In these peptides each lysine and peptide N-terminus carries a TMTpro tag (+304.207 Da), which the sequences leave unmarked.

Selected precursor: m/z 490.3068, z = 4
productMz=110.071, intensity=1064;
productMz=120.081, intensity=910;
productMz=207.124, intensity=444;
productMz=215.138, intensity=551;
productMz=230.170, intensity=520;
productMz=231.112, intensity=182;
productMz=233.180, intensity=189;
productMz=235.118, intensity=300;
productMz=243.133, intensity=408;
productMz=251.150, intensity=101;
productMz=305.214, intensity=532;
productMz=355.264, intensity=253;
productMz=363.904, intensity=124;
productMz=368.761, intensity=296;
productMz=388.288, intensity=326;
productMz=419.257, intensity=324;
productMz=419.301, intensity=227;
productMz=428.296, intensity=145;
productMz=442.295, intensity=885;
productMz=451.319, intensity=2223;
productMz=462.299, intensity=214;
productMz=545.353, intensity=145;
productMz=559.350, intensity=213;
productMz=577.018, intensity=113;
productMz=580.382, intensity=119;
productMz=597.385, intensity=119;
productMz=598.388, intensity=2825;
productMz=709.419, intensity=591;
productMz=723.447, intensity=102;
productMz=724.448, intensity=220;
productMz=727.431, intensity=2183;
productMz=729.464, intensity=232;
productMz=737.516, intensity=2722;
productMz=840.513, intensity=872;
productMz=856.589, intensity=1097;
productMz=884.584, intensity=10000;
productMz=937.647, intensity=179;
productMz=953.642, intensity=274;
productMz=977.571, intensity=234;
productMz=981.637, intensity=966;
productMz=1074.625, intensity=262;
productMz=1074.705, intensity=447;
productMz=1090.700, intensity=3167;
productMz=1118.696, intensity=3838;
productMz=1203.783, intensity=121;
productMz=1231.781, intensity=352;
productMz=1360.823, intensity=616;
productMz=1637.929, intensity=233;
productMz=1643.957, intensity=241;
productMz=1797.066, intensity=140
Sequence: KFPHLEFK
ID confidence: very high
Competing matches: none found
Mods: only the fixed ones
Molecular formula: C76[13C]21H151N15[15N]6O20
Precursor error: +0.5 ppm
Bond coverage: 7 of 7
Taxon: Mus musculus
Residues the ladder does not order: none
Explained peaks: 451.319 y1; 598.388 y2; 727.431 y3; 840.513 y4; 977.571 y5; 1074.625 y6; 737.516 b1; 884.584 b2; 981.637 b3; 1118.696 b4; 1231.781 b5; 1360.823 b6; 709.419 y3-H2O; 856.589 a2; 953.642 a3; 1090.700 a4; 1203.783 a5; 207.124 int(PH-CO); 215.138 int(LE-CO); 235.118 int(PH); 243.133 int(LE); 251.150 int(HL); 110.071 immonium H; 120.081 immonium F; 305.214 cleaved tag

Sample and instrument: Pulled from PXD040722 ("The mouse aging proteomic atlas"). The sample under study is from Mus musculus. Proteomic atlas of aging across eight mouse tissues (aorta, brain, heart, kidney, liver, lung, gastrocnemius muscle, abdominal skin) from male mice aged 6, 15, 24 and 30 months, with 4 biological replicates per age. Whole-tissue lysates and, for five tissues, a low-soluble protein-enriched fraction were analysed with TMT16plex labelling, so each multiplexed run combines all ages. The protease here was trypsin. MS instrument: Orbitrap Fusion Lumos.